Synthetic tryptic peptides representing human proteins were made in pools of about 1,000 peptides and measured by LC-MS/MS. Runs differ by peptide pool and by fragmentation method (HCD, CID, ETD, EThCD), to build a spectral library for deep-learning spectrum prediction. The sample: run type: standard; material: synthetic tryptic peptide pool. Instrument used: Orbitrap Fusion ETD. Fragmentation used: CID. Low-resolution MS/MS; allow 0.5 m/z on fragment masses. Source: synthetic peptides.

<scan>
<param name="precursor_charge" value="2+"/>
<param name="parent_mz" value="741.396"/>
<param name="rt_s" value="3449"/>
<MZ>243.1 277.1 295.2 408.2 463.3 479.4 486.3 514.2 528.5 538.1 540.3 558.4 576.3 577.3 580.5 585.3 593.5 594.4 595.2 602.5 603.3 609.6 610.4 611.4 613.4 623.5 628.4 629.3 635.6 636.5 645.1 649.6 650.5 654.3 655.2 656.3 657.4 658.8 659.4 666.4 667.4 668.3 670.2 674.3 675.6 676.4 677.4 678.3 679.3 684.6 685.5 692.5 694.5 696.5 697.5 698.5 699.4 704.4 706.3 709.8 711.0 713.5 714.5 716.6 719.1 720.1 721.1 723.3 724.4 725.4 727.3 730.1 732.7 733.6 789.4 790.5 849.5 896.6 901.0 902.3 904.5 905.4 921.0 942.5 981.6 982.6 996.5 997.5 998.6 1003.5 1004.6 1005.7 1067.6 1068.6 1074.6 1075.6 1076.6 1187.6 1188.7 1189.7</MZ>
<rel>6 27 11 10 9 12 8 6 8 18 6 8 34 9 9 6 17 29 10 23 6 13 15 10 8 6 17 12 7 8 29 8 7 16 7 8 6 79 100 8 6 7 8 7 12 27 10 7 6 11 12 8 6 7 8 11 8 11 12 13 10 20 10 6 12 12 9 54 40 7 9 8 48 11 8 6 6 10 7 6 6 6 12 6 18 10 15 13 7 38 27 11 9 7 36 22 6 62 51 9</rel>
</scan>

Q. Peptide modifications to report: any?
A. No reportable modification.

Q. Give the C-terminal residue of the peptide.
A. Residue: phenylalanine (F).

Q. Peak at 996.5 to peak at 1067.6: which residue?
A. The observed gap, 71.1, agrees with the residue mass of alanine (A), 71.0.

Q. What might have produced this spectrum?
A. MGLLAFRDVALEF (confidence 0.99)

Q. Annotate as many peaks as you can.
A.
277.1: y2-H2O
295.2: y2
408.2: y3
479.4: y4
486.3: b5
658.8: b12²⁺
732.7: parent-H2O²⁺
789.4: b7
849.5: y7
904.5: b8
996.5: y8
1003.5: b9
1004.6: b9 13C
1067.6: y9
1068.6: y9 13C
1074.6: b10
1075.6: b10 13C
1187.6: b11
1188.7: b11 13C

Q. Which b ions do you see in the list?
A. b5, b7, b8, b9, b10, b11 and b12.

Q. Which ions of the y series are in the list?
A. y2, y3, y4, y7, y8 and y9.